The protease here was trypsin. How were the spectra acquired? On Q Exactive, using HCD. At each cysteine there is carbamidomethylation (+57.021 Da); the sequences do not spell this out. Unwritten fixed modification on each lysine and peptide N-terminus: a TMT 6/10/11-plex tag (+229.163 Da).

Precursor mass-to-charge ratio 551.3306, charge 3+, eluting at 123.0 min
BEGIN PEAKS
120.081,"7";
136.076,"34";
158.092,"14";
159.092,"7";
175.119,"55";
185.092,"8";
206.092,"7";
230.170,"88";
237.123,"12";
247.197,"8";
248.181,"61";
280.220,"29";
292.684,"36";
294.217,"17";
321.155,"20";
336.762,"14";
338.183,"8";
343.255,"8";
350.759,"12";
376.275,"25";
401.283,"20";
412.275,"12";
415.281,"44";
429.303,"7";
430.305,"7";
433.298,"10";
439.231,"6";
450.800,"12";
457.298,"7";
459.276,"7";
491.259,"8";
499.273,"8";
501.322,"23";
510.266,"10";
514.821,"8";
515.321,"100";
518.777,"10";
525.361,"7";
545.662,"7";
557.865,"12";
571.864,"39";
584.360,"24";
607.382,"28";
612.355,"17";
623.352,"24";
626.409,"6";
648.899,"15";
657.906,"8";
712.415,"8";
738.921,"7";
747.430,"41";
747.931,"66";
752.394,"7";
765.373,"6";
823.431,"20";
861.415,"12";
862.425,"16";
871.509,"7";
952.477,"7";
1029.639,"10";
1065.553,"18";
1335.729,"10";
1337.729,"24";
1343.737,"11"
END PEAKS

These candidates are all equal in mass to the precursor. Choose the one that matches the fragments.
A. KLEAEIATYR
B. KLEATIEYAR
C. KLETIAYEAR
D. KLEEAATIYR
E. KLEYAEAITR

A.

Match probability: 0.99
Fragment matches:
- b5++, 515.32
- tag ion, 230.17
- y1, 175.12
- b3++, 415.28
- b6++, 571.86
- immonium Y, 136.08
- b7++, 607.38
- y5, 623.35
- y2-NH3, 321.16
- y7, 823.43
- y9, 1065.55
- b1++, 294.22
- b8-H2O++, 648.90
- y1-NH3, 158.09
- b2++, 350.76
- b4++, 450.80
- b5, 1029.64
- y4, 510.27
- y2, 338.18
- b8++, 657.91
- y6, 752.39
- y8, 952.48
- y3, 439.23